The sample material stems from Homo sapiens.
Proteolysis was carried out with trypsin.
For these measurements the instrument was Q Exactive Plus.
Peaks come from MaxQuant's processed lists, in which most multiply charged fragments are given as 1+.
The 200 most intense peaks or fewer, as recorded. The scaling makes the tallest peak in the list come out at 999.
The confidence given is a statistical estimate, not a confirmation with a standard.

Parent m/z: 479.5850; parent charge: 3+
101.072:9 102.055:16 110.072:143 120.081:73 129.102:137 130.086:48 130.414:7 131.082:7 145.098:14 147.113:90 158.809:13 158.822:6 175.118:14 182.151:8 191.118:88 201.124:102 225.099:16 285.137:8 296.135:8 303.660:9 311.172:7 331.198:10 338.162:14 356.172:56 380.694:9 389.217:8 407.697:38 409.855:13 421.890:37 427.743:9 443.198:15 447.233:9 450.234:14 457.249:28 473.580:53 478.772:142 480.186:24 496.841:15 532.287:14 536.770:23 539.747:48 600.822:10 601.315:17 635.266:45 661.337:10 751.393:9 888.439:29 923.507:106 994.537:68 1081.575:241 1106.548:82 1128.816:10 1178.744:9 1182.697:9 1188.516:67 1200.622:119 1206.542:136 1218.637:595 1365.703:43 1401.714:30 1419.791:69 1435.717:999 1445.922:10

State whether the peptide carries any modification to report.
No.

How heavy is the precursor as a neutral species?
1435.733 Da [(m/z − 1.00728) × 3].

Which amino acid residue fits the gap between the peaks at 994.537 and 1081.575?
The two peaks differ by 87.038; this matches serine (S), residue mass 87.032.

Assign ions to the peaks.
110.07 imm. H, 120.08 imm. F, 129.10 y1-18, 130.09 y1-17, 147.11 y1, 191.12 a2, 225.10 internal HS, 285.14 internal FH, 296.14 internal HSA, 331.20 y3, 338.16 b3-18, 356.17 b3, 473.58 parent-18^3+, 532.29 y11-18^2+, 923.51 y9, 994.54 y10, 1081.58 y11, 1106.55 b11, 1200.62 y12-18, 1218.64 y12, 1365.70 y13

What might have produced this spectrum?
AFHSAPGRPANPSK - very strong

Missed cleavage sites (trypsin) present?
No missed cleavages.

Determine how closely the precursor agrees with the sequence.
A theoretical m/z of 479.5846 puts the error at +0.8 ppm.

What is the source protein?
Oxysterol-binding protein 2 (OSBP2, Q969R2), residues 416 to 429.